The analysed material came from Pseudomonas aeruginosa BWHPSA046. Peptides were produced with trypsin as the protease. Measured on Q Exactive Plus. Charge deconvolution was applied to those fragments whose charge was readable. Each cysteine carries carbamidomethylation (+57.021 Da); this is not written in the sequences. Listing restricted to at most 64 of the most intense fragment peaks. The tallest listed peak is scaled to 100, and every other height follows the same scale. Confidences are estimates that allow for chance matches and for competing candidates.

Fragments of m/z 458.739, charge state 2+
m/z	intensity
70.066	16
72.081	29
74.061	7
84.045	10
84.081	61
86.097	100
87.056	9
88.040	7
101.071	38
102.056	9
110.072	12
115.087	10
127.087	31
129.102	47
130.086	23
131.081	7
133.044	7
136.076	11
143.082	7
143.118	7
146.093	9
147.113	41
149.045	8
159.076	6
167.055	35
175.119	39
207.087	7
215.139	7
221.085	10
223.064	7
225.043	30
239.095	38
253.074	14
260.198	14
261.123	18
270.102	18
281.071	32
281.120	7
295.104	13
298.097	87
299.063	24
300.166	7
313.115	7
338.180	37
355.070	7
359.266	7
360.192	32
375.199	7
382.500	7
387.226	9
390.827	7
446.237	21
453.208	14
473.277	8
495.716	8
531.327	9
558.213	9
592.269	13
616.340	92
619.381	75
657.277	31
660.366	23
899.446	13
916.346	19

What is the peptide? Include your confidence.
CHPYVLK, fairly high

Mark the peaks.
86.10 → L/I immonium
298.10 → b_2
619.38 → y_5
84.08 → K-NH3 immonium
129.10 → y_1-H2O
147.11 → y_1
360.19 → internal PYV
657.28 → b_5
72.08 → V immonium
130.09 → y_1-NH3
270.10 → a_2
70.07 → P immonium
260.20 → y_2
110.07 → H immonium
136.08 → Y immonium
558.21 → b_4
473.28 → internal PYVL
133.04 → a_1
359.27 → y_3

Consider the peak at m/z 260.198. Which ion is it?
At m/z 260.198: y_2, corresponding to the last 2 residues (LK), charge 1+.

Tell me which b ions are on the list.
b2, b4 and b5.

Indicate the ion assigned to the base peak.
That peak, m/z 86.097, is L/I immonium: the immonium ion of leucine or isoleucine.